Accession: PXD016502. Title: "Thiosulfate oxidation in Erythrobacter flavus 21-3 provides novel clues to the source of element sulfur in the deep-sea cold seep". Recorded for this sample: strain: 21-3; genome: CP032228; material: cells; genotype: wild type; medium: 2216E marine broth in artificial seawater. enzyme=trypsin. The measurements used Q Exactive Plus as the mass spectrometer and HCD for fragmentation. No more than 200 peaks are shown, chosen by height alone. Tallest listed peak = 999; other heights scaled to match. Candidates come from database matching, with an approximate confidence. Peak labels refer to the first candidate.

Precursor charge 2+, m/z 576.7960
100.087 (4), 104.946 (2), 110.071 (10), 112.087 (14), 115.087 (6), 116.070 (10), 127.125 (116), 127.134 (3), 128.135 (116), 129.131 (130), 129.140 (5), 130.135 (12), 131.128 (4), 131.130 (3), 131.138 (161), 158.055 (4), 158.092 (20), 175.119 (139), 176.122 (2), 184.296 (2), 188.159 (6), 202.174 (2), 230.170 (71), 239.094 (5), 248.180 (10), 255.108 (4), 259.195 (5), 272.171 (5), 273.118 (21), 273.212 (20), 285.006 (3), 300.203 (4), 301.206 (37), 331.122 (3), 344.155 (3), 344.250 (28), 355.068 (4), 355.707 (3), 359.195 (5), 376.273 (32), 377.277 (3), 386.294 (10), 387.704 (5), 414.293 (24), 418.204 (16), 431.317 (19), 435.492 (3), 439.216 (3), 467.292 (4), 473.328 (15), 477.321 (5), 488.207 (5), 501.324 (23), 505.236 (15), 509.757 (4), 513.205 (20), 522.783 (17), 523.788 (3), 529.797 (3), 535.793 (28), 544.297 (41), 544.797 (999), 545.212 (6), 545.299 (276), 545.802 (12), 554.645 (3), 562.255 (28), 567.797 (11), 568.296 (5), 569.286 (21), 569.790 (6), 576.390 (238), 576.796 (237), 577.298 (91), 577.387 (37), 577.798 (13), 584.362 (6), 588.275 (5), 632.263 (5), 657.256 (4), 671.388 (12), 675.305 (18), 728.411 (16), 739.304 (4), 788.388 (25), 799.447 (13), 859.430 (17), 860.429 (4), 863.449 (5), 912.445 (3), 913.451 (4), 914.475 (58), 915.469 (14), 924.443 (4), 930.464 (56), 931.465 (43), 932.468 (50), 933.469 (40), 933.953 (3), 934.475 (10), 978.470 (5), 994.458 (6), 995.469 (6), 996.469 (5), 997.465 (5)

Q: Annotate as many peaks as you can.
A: 112.087 [immonium R-NH3], 127.125 [reporter ion], 127.134 [reporter ion], 128.135 [reporter ion], 129.131 [reporter ion], 129.140 [reporter ion], 130.135 [reporter ion], 131.130 [reporter ion], 131.138 [reporter ion], 158.092 [y1-NH3], 175.119 [y1], 176.122 [y1 M+1], 230.170 [tag ion], 273.118 [y2-NH3], 273.212 [a1], 301.206 [b1], 344.155 [y3-NH3], 386.294 [a2], 414.293 [b2], 418.204 [y4], 473.328 [a3], 488.207 [y5-NH3], 501.324 [b3], 505.236 [y5], 544.797 [p-CH4SO²⁺], 545.299 [p-CH4SO²⁺ M+1], 545.802 [p-CH4SO²⁺ M+2], 567.797 [p-H2O²⁺], 568.296 [p-H2O²⁺ M+1], 576.796 [p²⁺], 577.298 [p²⁺ M+1], 577.798 [p²⁺ M+2], 584.362 [b4-CH4SO], 588.275 [y6-CH4SO], 671.388 [b5-CH4SO], 675.305 [y7-CH4SO], 728.411 [b6-CH4SO], 739.304 [y7], 788.388 [y8-CH4SO], 799.447 [b7-CH4SO], 863.449 [b7], 914.475 [b8-CH4SO], 978.470 [b8]

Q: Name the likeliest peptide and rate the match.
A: (+229.16)-ALSM(+15.99)SGADR, 0.99

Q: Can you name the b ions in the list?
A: b1, b2, b3, b7 and b8.

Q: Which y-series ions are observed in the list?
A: y1, y4, y5 and y7.

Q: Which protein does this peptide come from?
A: Tetratricopeptide repeat protein (D0Y83_11110, A0A5P6NCJ8), residues 371 to 379.